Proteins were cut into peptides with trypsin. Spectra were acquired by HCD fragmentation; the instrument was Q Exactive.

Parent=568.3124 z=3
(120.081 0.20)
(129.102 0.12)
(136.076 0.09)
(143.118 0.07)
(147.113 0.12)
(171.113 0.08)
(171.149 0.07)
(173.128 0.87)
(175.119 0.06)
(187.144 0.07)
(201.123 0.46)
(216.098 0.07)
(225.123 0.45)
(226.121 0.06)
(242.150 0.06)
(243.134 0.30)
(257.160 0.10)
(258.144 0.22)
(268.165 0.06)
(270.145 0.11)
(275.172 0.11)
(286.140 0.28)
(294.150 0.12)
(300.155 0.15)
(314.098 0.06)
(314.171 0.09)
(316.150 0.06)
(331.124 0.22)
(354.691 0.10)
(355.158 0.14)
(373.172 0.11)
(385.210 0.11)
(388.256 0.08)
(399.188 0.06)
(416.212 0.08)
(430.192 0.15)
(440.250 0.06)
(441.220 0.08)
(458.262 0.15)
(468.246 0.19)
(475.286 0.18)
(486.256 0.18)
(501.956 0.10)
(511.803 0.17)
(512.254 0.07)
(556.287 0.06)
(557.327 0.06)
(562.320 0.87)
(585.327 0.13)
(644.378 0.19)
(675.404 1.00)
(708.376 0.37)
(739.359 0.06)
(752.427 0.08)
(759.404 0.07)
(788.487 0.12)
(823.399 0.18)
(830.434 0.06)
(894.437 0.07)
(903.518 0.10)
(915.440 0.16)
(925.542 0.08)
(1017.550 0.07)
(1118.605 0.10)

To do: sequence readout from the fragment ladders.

At charge 3+, a precursor m/z of 568.3124 gives a neutral mass of 1701.915 Da.

For the y series, read from the C-terminus and start from water plus a proton (19.018):
y1 147.113: +128.095 = K
y2 275.172: +128.059 = Q
y3 388.256: +113.084 = L/I
y4 475.286: +87.030 = S
y5 562.320: +87.034 = S
y6 675.404: +113.084 = L/I
y7 788.487: +113.083 = L/I
y8 903.518: +115.031 = D
y9 1017.550: +114.032 = N
y10 1118.605: +101.055 = T
The whole peptide (MH+) lies 584.32 above the last y ion, matching a gap of unknown composition

The b-ion series, read from the N-terminus, with a start of 1.007 (one proton):
b2 201.123: +200.116 = a mass that would fit L/I + S, or T + V
b3 316.150: +115.027 = D
b4 373.172: +57.022 = G
b5 486.256: +113.084 = L/I
b6 585.327: +99.071 = V
b 915.440: +330.113 = a gap of unknown composition

Reading, N- to C-terminus: [gap 200.116]DGLVTNDLLSSLQK (unresolved stretches are given as masses). L stands for leucine or isoleucine, which have the same mass.

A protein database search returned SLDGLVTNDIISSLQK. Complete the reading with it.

SL weighs 200.116, for the gap of 200.116.
Peptide mass: 1701.915 Da (calculated).

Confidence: 99%
What each peak is: y6 (675.404); a2 (173.128); y5 (562.320); b2 (201.123); int LDG (286.140); int TND (331.124); y2-NH3 (258.144); b5-H2O (468.246); b5 (486.256); y4 (475.286); b9 (915.440); int VTND (430.192); y4-NH3 (458.262); b4-H2O (355.158); b6 (585.327); y7 (788.487); y1-H2O (129.102); y1 (147.113); y2 (275.172); b4 (373.172); int DGLV (385.210); y10 (1118.605); y2-H2O (257.160); y8 (903.518); y3 (388.256); int GL (171.113); int SSLQ (416.212); y9 (1017.550); int TN (216.098); int GL-CO (143.118); b3 (316.150); int LQ (242.150); a6 (557.327)